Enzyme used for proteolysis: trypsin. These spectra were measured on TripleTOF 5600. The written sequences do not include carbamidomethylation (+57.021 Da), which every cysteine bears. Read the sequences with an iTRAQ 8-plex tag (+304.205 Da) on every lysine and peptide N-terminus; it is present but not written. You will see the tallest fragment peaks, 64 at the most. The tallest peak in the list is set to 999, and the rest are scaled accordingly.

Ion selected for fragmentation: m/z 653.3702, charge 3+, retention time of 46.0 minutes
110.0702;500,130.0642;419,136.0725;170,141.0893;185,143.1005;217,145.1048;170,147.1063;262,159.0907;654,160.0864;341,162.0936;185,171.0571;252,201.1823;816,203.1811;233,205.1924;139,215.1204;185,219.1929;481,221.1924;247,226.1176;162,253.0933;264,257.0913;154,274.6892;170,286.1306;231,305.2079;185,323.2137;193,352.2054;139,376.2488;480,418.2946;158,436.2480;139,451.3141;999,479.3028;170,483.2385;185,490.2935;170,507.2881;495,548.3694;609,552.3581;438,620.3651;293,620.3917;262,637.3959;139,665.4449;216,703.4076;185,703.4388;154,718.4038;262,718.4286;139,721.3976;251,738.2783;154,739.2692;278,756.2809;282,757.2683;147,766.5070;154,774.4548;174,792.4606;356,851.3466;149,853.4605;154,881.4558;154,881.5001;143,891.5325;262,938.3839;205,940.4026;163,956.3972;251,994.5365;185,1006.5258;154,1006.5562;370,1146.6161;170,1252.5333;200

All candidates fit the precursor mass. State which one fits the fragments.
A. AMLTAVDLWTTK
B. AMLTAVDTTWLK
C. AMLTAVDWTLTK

AMLTAVDWTLTK, listed as C.

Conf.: 0.90
Fragment annotation: y1 (451.3141); y2 (552.3581); y3 (665.4449); y4 (766.5070); b1 (376.2488); b2 (507.2881); b3 (620.3651); b5 (792.4606); b6 (891.5325); b7 (1006.5562); b4-18 (703.4076); b5-18 (774.4548); a2 (479.3028); imm(W) (159.0907)